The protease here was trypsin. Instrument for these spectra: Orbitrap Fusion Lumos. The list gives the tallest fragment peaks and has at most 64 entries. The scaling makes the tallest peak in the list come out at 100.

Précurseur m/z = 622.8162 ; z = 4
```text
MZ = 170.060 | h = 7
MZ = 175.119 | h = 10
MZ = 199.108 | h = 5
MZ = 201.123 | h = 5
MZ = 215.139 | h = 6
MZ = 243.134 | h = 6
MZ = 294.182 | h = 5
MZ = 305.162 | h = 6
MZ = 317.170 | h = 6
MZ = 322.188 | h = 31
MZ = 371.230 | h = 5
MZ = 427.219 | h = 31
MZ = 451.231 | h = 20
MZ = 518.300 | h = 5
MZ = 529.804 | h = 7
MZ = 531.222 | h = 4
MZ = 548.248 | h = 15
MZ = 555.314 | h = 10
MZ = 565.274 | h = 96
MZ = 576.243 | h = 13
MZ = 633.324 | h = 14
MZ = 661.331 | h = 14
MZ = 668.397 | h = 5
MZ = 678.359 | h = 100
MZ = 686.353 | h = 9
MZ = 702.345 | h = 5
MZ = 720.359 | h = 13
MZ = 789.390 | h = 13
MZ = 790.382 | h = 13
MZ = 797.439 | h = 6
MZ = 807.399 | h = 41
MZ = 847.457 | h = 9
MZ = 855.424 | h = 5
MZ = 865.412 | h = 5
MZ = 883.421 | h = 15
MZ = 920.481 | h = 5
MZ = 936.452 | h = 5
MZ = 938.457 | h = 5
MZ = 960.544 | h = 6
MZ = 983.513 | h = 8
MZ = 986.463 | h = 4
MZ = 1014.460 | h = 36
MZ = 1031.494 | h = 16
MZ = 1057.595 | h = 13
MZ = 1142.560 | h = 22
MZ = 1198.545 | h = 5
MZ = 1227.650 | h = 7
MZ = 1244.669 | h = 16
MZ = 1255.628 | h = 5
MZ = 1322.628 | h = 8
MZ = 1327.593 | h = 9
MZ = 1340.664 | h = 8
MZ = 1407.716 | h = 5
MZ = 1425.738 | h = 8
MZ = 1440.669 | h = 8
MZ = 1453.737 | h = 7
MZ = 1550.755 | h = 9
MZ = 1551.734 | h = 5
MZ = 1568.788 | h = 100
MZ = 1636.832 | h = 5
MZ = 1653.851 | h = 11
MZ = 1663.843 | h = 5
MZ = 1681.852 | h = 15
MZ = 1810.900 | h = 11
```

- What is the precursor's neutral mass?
  M = (m/z − 1.00728) × 4 = 2487.236 Da.

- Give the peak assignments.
  y1 = 175.119; y2 = 322.188; y3 = 451.231; y4 = 565.274; y5 = 678.359; y6 = 807.399; y7 = 920.481; b3 = 371.230; b4 = 518.300; b5 = 633.324; b5^2+ = 317.170; b6 = 720.359; b7 = 883.421; b8 = 1014.460; b9 = 1142.560; b11 = 1340.664; b12 = 1453.737; b13 = 1568.788; b14 = 1681.852; b15 = 1810.900; y2-17 = 305.162; y4-17 = 548.248; y5-17 = 661.331; y6-18 = 789.390; y6-17 = 790.382; b6-18 = 702.345; b7-18 = 865.412; b13-18 = 1550.755; b13-17 = 1551.734; b14-18 = 1663.843; a7 = 855.424; a8 = 986.463; a12 = 1425.738; a14 = 1653.851; int PT = 199.108; int TL = 215.139; int IE = 243.134; int PTLD = 427.219

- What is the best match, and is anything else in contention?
  KIEFDSYMKPTLDLELNEFR 99%

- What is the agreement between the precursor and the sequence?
  The calculated value is m/z 622.8162, and the resulting error is +0.1 ppm.

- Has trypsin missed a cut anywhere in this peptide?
  1, on the C-terminal side of K1.

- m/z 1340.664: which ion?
  That's b11 at m/z 1340.664, in other words the first 11 residues (KIEFDSYMKPT), charge 1+.

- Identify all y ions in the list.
  y1, y2, y3, y4, y5, y6 and y7.